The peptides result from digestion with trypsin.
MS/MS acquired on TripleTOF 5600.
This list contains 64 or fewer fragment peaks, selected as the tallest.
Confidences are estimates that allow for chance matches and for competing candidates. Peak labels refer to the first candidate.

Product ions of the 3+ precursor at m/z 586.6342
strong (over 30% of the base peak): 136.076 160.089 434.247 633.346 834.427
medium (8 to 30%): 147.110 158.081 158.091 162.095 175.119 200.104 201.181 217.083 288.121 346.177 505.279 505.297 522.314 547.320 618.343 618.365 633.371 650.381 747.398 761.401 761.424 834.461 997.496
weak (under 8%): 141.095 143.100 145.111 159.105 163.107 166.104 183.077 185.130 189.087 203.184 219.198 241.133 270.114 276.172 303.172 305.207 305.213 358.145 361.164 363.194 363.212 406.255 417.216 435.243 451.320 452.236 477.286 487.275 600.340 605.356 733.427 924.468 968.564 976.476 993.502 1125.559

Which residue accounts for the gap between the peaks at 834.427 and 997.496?
Delta = 163.069; match: tyrosine (Y) (residue mass 163.063).

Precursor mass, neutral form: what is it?
In daltons, 1756.881, from (m/z − 1.00728) × 3.

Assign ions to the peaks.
{"175.119": "y1", "363.194": "y3", "547.320": "y5", "618.365": "y6", "747.398": "y7", "834.427": "y8", "997.496": "y9", "1125.559": "y10", "434.247": "b1", "505.297": "b2", "633.346": "b3", "761.401": "b4", "924.468": "b5", "158.091": "y1-NH3", "346.177": "y3-NH3", "417.216": "y4-NH3", "600.340": "y6-H2O", "487.275": "b2-H2O", "993.502": "b6-H2O", "406.255": "a1", "605.356": "a3", "185.130": "int. AL", "189.087": "int. ST", "200.104": "int. AQ", "217.083": "int. SE", "288.121": "int. SEA", "136.076": "imm. Y", "305.213": "cleaved tag"}

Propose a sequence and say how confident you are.
  (+304.21)-EAQQYSEALASTR (prob. 99%)

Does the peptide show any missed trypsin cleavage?
The peptide contains none.

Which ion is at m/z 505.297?
The signal at m/z 505.297 is annotated b2: the first 2 residues (EA), charge 1+.

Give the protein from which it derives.
Golgi-associated plant pathogenesis-related protein 1 (Glipr2, Q9CYL5), residues 38 to 50.